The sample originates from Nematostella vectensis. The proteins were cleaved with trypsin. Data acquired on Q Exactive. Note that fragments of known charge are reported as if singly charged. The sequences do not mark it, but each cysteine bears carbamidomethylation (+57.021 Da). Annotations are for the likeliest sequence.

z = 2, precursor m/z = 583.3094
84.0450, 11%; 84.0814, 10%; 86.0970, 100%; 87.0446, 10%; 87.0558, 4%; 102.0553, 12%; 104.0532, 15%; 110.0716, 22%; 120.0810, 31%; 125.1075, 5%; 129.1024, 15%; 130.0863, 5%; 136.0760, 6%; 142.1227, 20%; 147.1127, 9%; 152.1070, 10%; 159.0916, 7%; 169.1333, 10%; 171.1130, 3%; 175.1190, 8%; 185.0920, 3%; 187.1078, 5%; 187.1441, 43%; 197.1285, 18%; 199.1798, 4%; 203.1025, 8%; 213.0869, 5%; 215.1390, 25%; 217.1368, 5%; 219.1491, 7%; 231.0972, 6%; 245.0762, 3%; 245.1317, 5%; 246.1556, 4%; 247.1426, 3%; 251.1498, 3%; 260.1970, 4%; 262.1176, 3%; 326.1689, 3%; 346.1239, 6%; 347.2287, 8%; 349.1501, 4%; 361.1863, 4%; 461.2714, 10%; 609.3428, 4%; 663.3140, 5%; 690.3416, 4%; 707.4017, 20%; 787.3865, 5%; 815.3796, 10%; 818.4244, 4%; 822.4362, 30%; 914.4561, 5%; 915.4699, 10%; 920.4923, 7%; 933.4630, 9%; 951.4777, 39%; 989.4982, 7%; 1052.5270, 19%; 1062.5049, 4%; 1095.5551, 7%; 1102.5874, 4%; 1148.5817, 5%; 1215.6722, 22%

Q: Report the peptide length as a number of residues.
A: The peptide has 10 residues.

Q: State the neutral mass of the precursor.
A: Taking the proton mass 1.00728 off the m/z and then multiplying by 2 gives 1164.604 Da.

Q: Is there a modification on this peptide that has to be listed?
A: Negative.

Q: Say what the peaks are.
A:
  147.1127 y1
  260.1970 y2
  347.2287 y3
  461.2714 y4
  707.4017 y6
  822.4362 y7
  951.4777 y8
  1052.5270 y9
  215.1390 b2
  129.1024 y1-H2O
  130.0863 y1-NH3
  933.4630 y8-H2O
  197.1285 b2-H2O
  326.1689 b3-H2O
  187.1441 a2
  203.1025 int(TE-CO)
  213.0869 int(TE-H2O)
  219.1491 int(VF-CO)
  231.0972 int(TE)
  245.0762 int(ED)
  247.1426 int(VF)
  262.1176 int(FN)
  346.1239 int(TED)
  349.1501 int(FNS)
  361.1863 int(VFN)
  84.0450 E-H2O immonium
  84.0814 K-NH3 immonium
  86.0970 L/I immonium
  87.0558 N immonium
  102.0553 E immonium
  120.0810 F immonium

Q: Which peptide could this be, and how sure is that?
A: LTEDVFNSLK
Match confidence: almost certain
Close rivals: none found

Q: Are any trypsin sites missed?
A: None were missed.

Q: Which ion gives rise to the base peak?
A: m/z 86.0970 is L/I immonium: the immonium ion of leucine or isoleucine.